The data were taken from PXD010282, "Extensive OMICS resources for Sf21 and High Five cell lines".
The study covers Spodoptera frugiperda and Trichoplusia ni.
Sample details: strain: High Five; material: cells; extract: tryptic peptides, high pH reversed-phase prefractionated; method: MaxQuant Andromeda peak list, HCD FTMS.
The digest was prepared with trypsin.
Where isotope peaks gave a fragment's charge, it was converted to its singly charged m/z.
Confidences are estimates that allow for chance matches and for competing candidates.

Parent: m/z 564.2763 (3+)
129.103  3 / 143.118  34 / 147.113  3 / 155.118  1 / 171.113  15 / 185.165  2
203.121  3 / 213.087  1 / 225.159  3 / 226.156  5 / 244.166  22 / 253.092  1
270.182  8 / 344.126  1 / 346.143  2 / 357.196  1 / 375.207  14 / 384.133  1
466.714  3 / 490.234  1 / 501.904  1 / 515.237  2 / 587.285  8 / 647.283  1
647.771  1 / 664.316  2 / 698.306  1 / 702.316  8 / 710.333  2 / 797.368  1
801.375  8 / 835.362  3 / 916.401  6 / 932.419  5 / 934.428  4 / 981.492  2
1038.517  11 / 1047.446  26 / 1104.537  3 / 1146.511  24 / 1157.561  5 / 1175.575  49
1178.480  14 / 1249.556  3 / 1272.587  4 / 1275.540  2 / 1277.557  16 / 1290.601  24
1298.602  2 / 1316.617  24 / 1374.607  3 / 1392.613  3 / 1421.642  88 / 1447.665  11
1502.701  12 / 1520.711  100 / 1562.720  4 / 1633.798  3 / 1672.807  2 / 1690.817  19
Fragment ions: 147.113 = y1 +K; 244.166 = y2 +P; 375.207 = y3 +M; 490.234 = y4 +D; 587.285 = y5 +P; 981.492 = y8 +TRH; 1038.517 = y9 +G; 1175.575 = y10 +H; 1290.601 = y11 +D; 1421.642 = y12 +M; 1520.711 = y13 +V; 1633.798 = y14 +L; 171.113 = b2 +GL; 270.182 = b3 +V; 710.333 = b7; 1104.537 = b10 +TRH; 1316.617 = b12 +PD; 1447.665 = b13 +M; 129.103 = y1-H2O; 226.156 = y2-H2O; 357.196 = y3-H2O; 1157.561 = y10-H2O; 1272.587 = y11-H2O; 702.316 = y12-H2O++; 1502.701 = y13-H2O; 1298.602 = b12-H2O; 143.118 = a2; 1690.817 = precursor; 213.087 = internal PD; 253.092 = internal DH; 344.126 = internal PDM; 346.143 = internal VMD; 384.133 = internal MDH
Hits:
#1 GLVMDHGTRHPDMPK [firm]
Error: -0.5 ppm
Cleavages seen: 12 of 14
From protein: T-complex protein 1 subunit zeta (LOC113496326, A0A7E5VT10)
Organism: Trichoplusia ni
Neutral mass: 1689.807 Da
Residues the ladder does not order: T8-H10